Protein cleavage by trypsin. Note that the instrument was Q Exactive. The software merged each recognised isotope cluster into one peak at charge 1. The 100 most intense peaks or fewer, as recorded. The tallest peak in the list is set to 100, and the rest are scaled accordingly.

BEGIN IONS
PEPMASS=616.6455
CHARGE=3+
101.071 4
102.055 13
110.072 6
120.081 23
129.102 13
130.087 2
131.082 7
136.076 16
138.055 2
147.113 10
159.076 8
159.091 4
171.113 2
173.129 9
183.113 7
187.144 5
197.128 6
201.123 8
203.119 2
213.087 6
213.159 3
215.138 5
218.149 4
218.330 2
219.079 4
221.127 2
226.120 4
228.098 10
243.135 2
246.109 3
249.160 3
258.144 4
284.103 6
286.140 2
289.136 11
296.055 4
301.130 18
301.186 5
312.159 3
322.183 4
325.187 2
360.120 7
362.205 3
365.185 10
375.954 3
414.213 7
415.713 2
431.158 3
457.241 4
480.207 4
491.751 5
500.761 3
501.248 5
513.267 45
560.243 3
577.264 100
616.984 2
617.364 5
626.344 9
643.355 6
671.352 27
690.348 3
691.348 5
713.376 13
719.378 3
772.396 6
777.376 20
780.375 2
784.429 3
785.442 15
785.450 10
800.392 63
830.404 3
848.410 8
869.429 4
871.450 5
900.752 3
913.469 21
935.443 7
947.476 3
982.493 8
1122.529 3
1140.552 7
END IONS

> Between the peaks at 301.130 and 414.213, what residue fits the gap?
gap=113.083; residue=leucine or isoleucine (L/I); residue mass=113.084

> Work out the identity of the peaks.
147.11 is y1; 218.15 is y2; 365.19 is y3; 480.21 is y4; 577.26 is y5; 289.14 is y5^2; 690.35 is y6; 777.38 is y7; 848.41 is y8; 935.44 is y9; 301.13 is b2; 414.21 is b3; 501.25 is b4; 671.35 is b6; 800.39 is b7; 913.47 is b8; 457.24 is b8^2; 500.76 is b9^2; 129.10 is y1-H2O; 130.09 is y1-NH3; 201.12 is y2-NH3; 301.19 is y3-CH4SO; 513.27 is y5-CH4SO; 560.24 is y5-NH3; 713.38 is y7-CH4SO; 830.40 is y8-H2O; 415.71 is y8-H2O^2; 871.45 is y9-CH4SO; 982.49 is b9-H2O; 491.75 is b9-H2O^2; 1140.55 is b11-H2O; 643.36 is a6; 772.40 is a7; 131.08 is SA-CO internal; 159.08 is SA internal; 171.11 is GL internal; 213.09 is PD internal; 215.14 is LE-CO internal; 219.08 is M[Oxidation]A internal; 228.10 is SAS-H2O internal; 243.14 is LE internal; 246.11 is SAS internal; 258.14 is LSG internal; 360.12 is PDM[Oxidation] internal; 431.16 is PDM[Oxidation]A internal; 102.06 is imm(E); 110.07 is imm(H); 136.08 is imm(Y)

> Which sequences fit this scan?
YHLSGLELSASLPDM[Oxidation]AK
Estimated confidence: 0.99
Competing matches: -